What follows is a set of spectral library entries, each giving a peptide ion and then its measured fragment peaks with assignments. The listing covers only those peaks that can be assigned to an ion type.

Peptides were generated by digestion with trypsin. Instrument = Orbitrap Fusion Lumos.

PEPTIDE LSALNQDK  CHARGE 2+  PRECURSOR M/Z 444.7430
129.102 Th, 392 "y1-H2O"
130.086 Th, 152 "y1-NH3"
147.112 Th, 226 "y1"
157.134 Th, 65 "internal-AL-CO"
173.128 Th, 408 "a2"
183.113 Th, 239 "b2-H2O"
185.128 Th, 56 "internal-AL"
201.124 Th, 265 "b2"
228.133 Th, 72 "internal-LN"
243.109 Th, 123 "internal-NQ"
254.150 Th, 149 "b3-H2O"
262.139 Th, 143 "y2"
272.160 Th, 81 "b3"
358.134 Th, 96 "internal-NQD"
372.188 Th, 112 "y3-H2O"
373.172 Th, 138 "y3-NH3"
386.201 Th, 53 "internal-SALN"
390.200 Th, 171 "y3"
471.219 Th, 71 "internal-LNQD"
487.216 Th, 167 "y4-NH3"
504.239 Th, 436 "y4"
600.299 Th, 67 "y5-NH3"
617.323 Th, 330 "y5"
688.361 Th, 596 "y6"
757.385 Th, 60 "y7-H2O"
758.369 Th, 119 "y7-NH3"
775.393 Th, 999 "y7"
Estimated probability: 0.99

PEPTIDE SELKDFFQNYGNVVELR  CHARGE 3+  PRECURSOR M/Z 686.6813
101.071 Th, 54 "Q immonium"
120.081 Th, 222 "F immonium"
136.076 Th, 330 "Y immonium"
175.119 Th, 115 "y1"
189.087 Th, 169 "a2"
217.081 Th, 223 "b2"
242.186 Th, 40 "internal-LK"
276.133 Th, 36 "internal-FQ"
288.203 Th, 246 "y2"
417.246 Th, 143 "y3"
516.313 Th, 448 "y4"
538.267 Th, 53 "internal-KDFF"
573.287 Th, 78 "b5"
587.308 Th, 37 "y10-H2O++"
615.384 Th, 186 "y5"
720.354 Th, 190 "b6"
729.424 Th, 265 "y6"
769.422 Th, 70 "y7-NH3"
786.446 Th, 999 "y7"
839.428 Th, 85 "a7"
867.422 Th, 151 "b7"
949.505 Th, 300 "y8"
995.480 Th, 110 "b8"
1046.534 Th, 51 "y9-NH3"
1063.548 Th, 275 "y9"
1109.525 Th, 104 "b9"
1174.579 Th, 40 "y10-NH3"
Estimated probability: 0.99

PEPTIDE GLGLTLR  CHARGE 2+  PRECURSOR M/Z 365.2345
112.087 Th, 13 "R-NH3 immonium"
143.118 Th, 999 "a2"
158.092 Th, 44 "y1-NH3"
171.112 Th, 156 "b2"
175.119 Th, 208 "y1"
187.144 Th, 67 "internal-LT-CO"
215.138 Th, 49 "internal-LT"
228.133 Th, 59 "b3"
254.150 Th, 47 "internal-GLT-H2O"
271.176 Th, 95 "y2-NH3"
272.158 Th, 66 "internal-GLT"
288.202 Th, 47 "y2"
372.224 Th, 60 "y3-NH3"
389.250 Th, 208 "y3"
424.258 Th, 11 "b5-H2O"
502.333 Th, 71 "y4"
541.345 Th, 31 "y5-H2O"
542.326 Th, 44 "y5-NH3"
559.355 Th, 972 "y5"
Estimated probability: 0.85
Alternative assignments: GLGITIR (0.10)

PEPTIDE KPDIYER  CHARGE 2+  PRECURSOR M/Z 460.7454
101.107 Th, 27 "a1"
136.075 Th, 22 "Y immonium"
158.092 Th, 50 "y1-NH3"
175.119 Th, 191 "y1"
208.144 Th, 18 "b2-H2O"
209.129 Th, 26 "b2-NH3"
213.087 Th, 68 "internal-PD"
219.123 Th, 16 "b4-NH3++"
226.154 Th, 30 "b2"
304.159 Th, 22 "y2"
326.170 Th, 34 "internal-PDI"
450.197 Th, 28 "y3-NH3"
451.740 Th, 31 "precursor-H2O++"
467.223 Th, 80 "y3"
580.308 Th, 299 "y4"
678.310 Th, 24 "y5-NH3"
695.335 Th, 305 "y5"
775.362 Th, 40 "y6-NH3"
792.386 Th, 999 "y6"
Estimated probability: 0.99

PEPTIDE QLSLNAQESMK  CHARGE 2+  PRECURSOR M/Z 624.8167
101.071 Th, 106 "a1"
129.102 Th, 94 "y1-H2O"
147.113 Th, 139 "y1"
173.128 Th, 150 "internal-LS-CO"
201.123 Th, 68 "internal-LS"
214.155 Th, 495 "a2"
224.139 Th, 136 "b2-H2O"
225.122 Th, 71 "b2-NH3"
242.149 Th, 151 "b2"
278.153 Th, 82 "y2"
311.171 Th, 92 "b3-H2O"
312.153 Th, 106 "b3-NH3"
365.182 Th, 239 "y3"
476.216 Th, 82 "y4-H2O"
494.227 Th, 195 "y4"
605.259 Th, 70 "y5-NH3"
610.321 Th, 67 "b6-NH3"
622.285 Th, 163 "y5"
693.322 Th, 369 "y6"
790.332 Th, 178 "y7-NH3"
807.364 Th, 770 "y7"
866.432 Th, 92 "b8-H2O"
920.445 Th, 226 "y8"
1007.480 Th, 999 "y9"
1120.559 Th, 81 "y10"
Estimated probability: 0.99